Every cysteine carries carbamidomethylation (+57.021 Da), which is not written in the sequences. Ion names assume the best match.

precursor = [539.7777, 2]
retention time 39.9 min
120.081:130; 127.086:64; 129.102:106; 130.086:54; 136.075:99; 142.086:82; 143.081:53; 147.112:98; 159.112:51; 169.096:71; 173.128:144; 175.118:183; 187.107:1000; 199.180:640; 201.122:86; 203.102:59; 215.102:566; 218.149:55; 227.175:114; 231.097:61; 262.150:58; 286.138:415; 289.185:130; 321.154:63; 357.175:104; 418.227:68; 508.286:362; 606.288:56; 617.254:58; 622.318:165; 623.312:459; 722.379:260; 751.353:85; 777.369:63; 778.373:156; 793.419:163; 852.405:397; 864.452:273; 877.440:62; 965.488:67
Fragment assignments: y1 +R 175.118 | y4 +GLY 508.286 | y5 +N(deam) 623.312 | y6 +V 722.379 | y7 +A 793.419 | y8 +A 864.452 | b2 +DV 215.102 | b3 +A 286.138 | b4 +A 357.175 | y2-NH3 321.154 | y5-NH3 606.288 | a2 187.107 | int(AA) 143.081 | imm(Y) 136.075
Proposed sequence: DVAAVN(deam)GLYR
ID confidence: 0.99
Mods: deamidation on N6; Molecular formula: C47H75N13O16; Theoretical neutral mass: 1077.5455 Da; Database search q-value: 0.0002; Species: Mus musculus

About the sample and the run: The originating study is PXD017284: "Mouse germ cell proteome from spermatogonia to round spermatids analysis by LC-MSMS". The specimen is from Mus musculus. Conditions of this sample: material: male germ cells; fraction: fraction 1. Digestion was done with trypsin. Instrument used: Q Exactive HF. Fragmentation used: HCD.